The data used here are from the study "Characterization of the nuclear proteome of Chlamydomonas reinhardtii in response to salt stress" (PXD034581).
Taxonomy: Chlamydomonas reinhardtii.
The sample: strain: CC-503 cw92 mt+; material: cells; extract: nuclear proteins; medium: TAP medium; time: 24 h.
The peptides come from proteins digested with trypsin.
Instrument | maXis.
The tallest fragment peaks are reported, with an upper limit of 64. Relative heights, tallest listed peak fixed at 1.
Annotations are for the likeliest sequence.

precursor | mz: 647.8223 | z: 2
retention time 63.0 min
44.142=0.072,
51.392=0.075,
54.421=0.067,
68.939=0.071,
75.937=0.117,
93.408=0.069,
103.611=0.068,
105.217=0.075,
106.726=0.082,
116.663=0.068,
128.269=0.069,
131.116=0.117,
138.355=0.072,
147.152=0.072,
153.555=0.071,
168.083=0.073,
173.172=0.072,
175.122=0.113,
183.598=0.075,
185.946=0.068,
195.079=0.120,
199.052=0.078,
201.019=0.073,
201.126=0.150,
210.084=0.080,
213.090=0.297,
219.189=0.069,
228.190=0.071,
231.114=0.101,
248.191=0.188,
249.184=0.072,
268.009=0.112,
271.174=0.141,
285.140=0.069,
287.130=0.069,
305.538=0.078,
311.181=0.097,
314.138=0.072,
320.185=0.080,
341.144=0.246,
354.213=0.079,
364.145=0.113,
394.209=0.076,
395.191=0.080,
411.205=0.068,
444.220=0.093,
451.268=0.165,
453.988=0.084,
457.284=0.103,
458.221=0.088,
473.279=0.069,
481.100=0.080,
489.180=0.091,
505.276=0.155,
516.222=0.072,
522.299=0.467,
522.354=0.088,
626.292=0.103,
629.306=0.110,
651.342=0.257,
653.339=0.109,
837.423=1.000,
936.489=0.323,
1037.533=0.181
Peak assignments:
y(1) 175.122
y(2)-17 271.174
b(4)-18 341.144
y(3) 451.268
b(5) 458.221
y(4)-17 505.276
y(4) 522.299
b(6)-18 626.292
y(5) 651.342
y(6) 837.423
y(7) 936.489
y(8) 1037.533
Sequence: AGETVWEAYLR
How sure: near certain
Molecular formula: C59H87N15O18 | Calculated mass: 1293.6354 Da | Precursor error: -4.1 ppm | Matched intensity: 41% | Bonds covered: 7 of 10 | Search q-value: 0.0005 | Protein: NUC153 domain-containing protein (CHLRE_10g452500v5, A8I029)